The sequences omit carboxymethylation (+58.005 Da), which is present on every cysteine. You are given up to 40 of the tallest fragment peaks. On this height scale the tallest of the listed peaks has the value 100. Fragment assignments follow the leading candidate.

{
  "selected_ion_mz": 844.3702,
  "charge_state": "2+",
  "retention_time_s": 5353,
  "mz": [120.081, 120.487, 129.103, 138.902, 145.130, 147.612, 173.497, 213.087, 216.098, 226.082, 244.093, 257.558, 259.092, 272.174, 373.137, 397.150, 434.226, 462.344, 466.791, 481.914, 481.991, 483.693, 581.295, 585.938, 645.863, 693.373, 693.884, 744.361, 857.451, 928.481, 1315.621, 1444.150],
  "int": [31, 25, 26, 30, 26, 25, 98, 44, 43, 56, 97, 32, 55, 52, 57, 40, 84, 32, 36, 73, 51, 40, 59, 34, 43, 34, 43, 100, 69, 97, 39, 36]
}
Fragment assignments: y4 434.226 | y5 581.295 | y6 744.361 | y7 857.451 | y8 928.481 | y11 1315.621 | b2 244.093 | b3 373.137 | y1-H2O 129.103 | b2-H2O 226.082 | a2 216.098 | int(EE) 259.092 | immonium F 120.081
Proposed sequence: NEEEEEAIYFSAEK (confidence 99%)
Modified residues: none
Elemental formula: C73H106N16O30
Precursor mass error: -0.1 ppm
Explained intensity: 51%
Bonds covered: 7 of 13
Measured neutral mass: 1686.726 Da

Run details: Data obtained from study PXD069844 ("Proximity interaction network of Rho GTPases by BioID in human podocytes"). The sample material stems from Homo sapiens. Conditions of this sample: material: immortalized podocytes, streptavidin pulldown; treatment: BioID bait Rac1; genotype: nucleotide-free mutant. Proteolytic enzyme: trypsin. Which instrument? Orbitrap Fusion.